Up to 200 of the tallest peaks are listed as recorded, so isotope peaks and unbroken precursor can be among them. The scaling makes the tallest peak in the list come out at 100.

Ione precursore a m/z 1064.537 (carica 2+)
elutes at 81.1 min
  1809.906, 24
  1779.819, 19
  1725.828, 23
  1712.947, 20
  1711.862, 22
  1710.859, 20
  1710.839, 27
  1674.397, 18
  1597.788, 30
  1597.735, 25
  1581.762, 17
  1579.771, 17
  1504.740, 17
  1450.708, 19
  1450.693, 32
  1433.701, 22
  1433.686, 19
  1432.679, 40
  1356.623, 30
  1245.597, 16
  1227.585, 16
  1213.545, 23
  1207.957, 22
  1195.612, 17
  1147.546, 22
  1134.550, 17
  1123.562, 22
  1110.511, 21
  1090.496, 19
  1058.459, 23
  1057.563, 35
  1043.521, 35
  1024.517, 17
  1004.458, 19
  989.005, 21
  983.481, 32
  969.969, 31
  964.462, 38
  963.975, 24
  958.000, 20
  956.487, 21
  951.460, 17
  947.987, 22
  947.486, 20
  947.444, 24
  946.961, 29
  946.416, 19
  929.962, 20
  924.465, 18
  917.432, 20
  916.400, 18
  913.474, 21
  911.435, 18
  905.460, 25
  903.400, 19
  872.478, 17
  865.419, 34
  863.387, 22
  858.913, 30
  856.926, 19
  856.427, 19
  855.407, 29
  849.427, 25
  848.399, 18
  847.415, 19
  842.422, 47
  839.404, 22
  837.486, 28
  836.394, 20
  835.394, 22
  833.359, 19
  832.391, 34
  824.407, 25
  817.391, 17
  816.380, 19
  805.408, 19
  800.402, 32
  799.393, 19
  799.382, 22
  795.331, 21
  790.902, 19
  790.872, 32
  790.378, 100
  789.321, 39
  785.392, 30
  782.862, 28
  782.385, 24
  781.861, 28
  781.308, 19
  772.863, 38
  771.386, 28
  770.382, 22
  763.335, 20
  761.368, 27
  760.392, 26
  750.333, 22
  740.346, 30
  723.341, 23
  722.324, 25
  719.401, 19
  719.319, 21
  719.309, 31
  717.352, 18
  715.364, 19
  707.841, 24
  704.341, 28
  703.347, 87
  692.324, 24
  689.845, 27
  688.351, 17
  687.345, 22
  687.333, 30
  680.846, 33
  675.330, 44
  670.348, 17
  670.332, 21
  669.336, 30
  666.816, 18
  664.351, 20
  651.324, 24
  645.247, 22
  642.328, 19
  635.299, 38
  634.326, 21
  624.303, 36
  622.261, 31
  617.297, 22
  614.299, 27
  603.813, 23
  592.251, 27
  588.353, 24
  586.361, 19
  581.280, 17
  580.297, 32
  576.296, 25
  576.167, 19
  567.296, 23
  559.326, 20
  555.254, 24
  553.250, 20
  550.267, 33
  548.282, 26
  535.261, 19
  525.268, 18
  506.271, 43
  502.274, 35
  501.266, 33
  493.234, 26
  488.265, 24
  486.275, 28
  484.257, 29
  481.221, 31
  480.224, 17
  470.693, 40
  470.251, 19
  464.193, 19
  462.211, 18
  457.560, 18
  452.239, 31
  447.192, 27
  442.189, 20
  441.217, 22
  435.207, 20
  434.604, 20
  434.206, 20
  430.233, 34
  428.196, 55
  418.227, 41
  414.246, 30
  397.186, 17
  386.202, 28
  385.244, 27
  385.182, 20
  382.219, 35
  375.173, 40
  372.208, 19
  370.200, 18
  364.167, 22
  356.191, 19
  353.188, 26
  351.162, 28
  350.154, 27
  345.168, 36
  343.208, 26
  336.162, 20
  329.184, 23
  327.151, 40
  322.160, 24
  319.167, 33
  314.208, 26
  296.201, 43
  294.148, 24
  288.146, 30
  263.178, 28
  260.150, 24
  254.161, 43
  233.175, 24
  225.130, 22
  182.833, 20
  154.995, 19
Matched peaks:
* 319.167 = y4+
* 418.227 = y5+
* 501.266 = b6+
* 669.336 = b7-H2O+
* 687.333 = b7+
* 832.391 = b8-H2O+
* 905.460 = y10-H2O+
* 947.444 = b9-NH3+
* 964.462 = b9+
* 1245.597 = b12-NH3+
* 1432.679 = b14-H2O+
* 1433.686 = b14-H2O+ 13C
* 1450.693 = b14+
* 1579.771 = b15-H2O+
* 1597.788 = b15+
* 1710.839 = b16+
* 1809.906 = b17+
ID: AGITGTWYNQLGSTFIVTAGA
Confidence: 90%
Chemical formula: C97H146N24O30 | Backbone bonds with an ion: 7 of 20 | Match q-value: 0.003 | Measured neutral mass: 2127.059 Da | Peptide ends: one end was not made by the enzyme | Order taken from the database: A1-T6, Y8-N9, Q10-T14, T18-A21

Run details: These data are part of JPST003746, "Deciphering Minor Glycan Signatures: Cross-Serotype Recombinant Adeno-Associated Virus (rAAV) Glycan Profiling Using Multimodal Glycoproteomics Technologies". Sample conditions: organism: adeno-associated virus (recombinant vector); strain: AAV serotype 5; material: purified recombinant AAV vector preparation. Protease: Asp-N. Tandem mass spectra were obtained on timsTOF fleX MALDI-2.